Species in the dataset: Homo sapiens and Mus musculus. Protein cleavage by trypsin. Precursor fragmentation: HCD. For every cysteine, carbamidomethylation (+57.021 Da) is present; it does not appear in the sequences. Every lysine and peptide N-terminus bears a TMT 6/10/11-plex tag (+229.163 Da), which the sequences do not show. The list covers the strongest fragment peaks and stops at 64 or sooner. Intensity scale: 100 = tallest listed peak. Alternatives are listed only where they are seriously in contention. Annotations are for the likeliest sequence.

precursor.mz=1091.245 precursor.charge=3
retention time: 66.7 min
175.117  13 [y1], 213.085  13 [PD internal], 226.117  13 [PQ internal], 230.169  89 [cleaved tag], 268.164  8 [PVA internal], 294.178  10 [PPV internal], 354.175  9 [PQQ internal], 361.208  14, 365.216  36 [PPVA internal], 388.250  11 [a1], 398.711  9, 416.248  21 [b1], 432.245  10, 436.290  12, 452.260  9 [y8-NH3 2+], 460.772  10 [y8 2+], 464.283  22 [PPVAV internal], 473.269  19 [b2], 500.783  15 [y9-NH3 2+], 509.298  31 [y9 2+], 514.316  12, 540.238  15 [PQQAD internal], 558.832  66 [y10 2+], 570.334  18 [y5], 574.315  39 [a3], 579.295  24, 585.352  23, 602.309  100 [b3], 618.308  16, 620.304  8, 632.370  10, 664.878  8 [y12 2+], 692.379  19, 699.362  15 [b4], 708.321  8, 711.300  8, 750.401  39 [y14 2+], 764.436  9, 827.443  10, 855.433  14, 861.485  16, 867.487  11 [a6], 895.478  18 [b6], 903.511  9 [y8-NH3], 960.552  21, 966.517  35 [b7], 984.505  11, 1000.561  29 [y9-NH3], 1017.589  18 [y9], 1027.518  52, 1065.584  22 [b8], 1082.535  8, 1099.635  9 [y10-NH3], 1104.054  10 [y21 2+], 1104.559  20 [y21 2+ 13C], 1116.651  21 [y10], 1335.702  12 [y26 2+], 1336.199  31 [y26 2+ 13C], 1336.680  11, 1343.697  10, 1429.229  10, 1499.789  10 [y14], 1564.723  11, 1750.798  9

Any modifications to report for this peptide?
No, nothing to report.

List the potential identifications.
WGEPPVAVPAPQQADGNPDVPPPRPLQGR 99%

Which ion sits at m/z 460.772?
Ion: y8 2+. m/z: 460.772. Corresponds to the last 8 residues (PPRPLQGR), charge 2+.